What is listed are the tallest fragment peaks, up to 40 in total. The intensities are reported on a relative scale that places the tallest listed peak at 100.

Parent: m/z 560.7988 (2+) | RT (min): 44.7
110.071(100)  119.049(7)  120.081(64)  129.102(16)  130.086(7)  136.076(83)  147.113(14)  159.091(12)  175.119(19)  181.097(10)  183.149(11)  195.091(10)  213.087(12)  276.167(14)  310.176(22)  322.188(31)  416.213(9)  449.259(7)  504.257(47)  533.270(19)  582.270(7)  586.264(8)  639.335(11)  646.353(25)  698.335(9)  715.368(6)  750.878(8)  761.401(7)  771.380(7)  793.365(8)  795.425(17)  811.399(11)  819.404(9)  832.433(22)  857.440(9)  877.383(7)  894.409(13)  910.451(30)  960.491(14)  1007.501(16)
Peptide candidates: {"LPDGVTIN(deam)YK": "95%"}
Precursor mass error: +1.7 ppm
Explained intensity: 36%
Bond coverage: 6 of 9
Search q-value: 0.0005
Species: Mus musculus
Neutral mass: 1119.583 Da
Order not shown by the fragments: G4-V5, T6-N8
Fragment ions:
y1-H2O: 129.10
y1-NH3: 130.09
Imm-Y: 136.08
y1: 147.11
a2: 183.15
y2: 310.18
y9++: 504.26
y5: 639.34
y7: 795.43
y8: 910.45
y9: 1007.50

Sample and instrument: The sample under study is from Mus musculus. Recorded for this sample: material: primary myoblasts; genotype: floxed control (Tnf flox); time: 2 days differentiation; extract: cytoplasmic protein fraction. Digestion of the proteins employed trypsin. Instrument used: Orbitrap Exploris 480. Fragmentation used: HCD.